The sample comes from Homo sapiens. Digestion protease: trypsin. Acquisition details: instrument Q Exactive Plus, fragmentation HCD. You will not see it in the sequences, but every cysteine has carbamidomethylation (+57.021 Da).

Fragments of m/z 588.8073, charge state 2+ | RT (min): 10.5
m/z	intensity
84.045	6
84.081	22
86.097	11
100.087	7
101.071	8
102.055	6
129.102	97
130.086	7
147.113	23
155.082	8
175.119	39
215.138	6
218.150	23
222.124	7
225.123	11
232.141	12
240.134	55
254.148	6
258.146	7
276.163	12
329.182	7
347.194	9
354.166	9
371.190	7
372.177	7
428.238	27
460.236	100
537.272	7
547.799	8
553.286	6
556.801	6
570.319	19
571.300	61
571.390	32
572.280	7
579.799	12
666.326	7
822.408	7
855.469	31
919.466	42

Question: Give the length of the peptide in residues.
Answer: It contains 10 residues.

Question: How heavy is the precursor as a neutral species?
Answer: Computed: 1175.600 Da. Method: (m/z − 1.00728) × 2.

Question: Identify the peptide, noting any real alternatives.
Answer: EKPGVESM[+15.9949]RK
Confidence in the match: confident

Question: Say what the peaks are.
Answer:
  84.045 immonium E-H2O
  84.081 immonium K-NH3
  102.055 a1
  129.102 y1-H2O
  130.086 y1-NH3
  147.113 y1
  240.134 b2-H2O
  254.148 int PGV
  258.146 b2
  428.238 y8-CH4SO^2
  460.236 y8^2
  537.272 y4
  579.799 prec-H2O^2
  666.326 y5
  822.408 y7
  855.469 y8-CH4SO
  919.466 y8

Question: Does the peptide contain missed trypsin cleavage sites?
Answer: 1 left uncut: after R9.

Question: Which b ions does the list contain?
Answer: b2.

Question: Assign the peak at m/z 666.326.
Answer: The peak at m/z 666.326 comes from y5, that is, the last 5 residues (ESMRK), charge 1+.